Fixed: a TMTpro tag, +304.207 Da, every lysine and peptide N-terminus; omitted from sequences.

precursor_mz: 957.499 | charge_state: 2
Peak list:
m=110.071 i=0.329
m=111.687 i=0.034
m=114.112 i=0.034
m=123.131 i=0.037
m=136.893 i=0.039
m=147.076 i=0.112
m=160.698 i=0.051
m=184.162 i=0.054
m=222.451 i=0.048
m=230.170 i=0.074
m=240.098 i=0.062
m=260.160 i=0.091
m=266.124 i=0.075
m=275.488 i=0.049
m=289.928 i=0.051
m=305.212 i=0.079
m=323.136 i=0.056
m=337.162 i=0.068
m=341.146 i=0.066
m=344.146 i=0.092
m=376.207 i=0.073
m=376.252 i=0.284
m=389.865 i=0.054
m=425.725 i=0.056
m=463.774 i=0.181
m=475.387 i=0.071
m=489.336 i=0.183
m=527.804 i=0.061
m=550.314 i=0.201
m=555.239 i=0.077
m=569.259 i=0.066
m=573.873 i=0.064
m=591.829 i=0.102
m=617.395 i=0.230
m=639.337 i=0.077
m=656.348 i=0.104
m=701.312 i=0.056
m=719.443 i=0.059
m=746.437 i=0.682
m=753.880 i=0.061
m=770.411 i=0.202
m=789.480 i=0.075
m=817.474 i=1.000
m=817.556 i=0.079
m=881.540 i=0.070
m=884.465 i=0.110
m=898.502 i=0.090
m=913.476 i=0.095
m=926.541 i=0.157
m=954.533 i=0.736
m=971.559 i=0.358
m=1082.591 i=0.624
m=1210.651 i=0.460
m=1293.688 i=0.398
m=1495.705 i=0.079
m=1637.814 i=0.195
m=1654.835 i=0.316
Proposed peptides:
1. ALQEAHQQTLDDLQ [99%]
PTMs: only the fixed ones
Molecular formula: C75[13C]7H133N21[15N]2O29
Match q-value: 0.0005
Peptide ends: one end was not made by the enzyme
Order not fixed by the main ion series: L10-D11
What each peak is: {"110.071": "Imm-H", "147.076": "y1", "260.160": "y2", "266.124": "int(HQ)", "305.212": "intact tag", "337.162": "int(AHQ)", "344.146": "int(LDD)", "376.252": "b1", "489.336": "b2", "617.395": "b3", "656.348": "b9²⁺", "746.437": "b4", "770.411": "b11²⁺", "789.480": "a5", "817.474": "b5", "884.465": "b13²⁺", "926.541": "a6", "954.533": "b6", "1082.591": "b7", "1210.651": "b8", "1293.688": "b9-H2O", "1637.814": "b12-NH3", "1654.835": "b12"}

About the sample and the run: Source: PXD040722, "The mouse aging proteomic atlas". The sample was obtained from Mus musculus. Proteomic atlas of aging across eight mouse tissues (aorta, brain, heart, kidney, liver, lung, gastrocnemius muscle, abdominal skin) from male mice aged 6, 15, 24 and 30 months, with 4 biological replicates per age. Whole-tissue lysates and, for five tissues, a low-soluble protein-enriched fraction were analysed with TMT16plex labelling, so each multiplexed run combines all ages. Experimental condition: strain: C57BL/6J; genotype: wild type; mixed in run: ages 6, 15, 24 and 30 months. Digestion protease: trypsin. Mass spectrometer: Orbitrap Fusion Lumos.